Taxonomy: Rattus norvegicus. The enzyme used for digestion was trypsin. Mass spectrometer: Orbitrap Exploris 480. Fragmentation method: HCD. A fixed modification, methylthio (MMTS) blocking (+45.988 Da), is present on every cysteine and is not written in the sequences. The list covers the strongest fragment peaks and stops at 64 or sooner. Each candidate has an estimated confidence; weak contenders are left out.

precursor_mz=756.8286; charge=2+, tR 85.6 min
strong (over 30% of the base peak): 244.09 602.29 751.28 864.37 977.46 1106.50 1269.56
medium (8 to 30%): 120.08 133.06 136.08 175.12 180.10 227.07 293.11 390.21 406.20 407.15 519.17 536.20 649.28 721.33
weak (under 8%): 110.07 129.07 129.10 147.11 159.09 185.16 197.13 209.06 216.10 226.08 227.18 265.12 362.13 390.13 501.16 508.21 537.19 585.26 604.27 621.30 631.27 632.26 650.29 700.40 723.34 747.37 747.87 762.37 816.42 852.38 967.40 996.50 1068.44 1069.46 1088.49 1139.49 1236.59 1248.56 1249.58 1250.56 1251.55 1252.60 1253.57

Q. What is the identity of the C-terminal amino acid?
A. R (arginine).

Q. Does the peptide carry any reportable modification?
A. No, none to report.

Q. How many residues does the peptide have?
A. 12 residues in total.

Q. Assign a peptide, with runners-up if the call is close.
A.
* DQYELLCPDNTR, 99%

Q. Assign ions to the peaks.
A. y6 at 751.28 | y7 at 864.37 | b2 at 244.09 | y5 at 602.29 | y8 at 977.46 | y9 at 1106.50 | y10 at 1269.56 | b4 at 536.20 | b3 at 407.15 | immonium Y at 136.08 | internal YE at 293.11 | y3 at 390.21 | internal YEL at 406.20 | b5 at 649.28 | b2-NH3 at 227.07 | y1 at 175.12 | b4-NH3 at 519.17 | b2-H2O at 226.08 | y10-H2O at 1251.55 | internal YE-CO at 265.12 | b6 at 762.37 | a2 at 216.10 | b5-NH3 at 632.26 | y5-NH3 at 585.26 | y9-H2O at 1088.49 | b5-H2O at 631.27 | b3-NH3 at 390.13 | internal LL at 227.18

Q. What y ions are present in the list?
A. y1, y3, y5, y6, y7, y8, y9 and y10.

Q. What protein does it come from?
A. Inhibitor of carbonic anhydrase (Inhca, A0ABK0LXQ3), residues 348 to 359; it is shared, with other genes numbering 1.

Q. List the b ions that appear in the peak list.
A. b2, b3, b4, b5 and b6.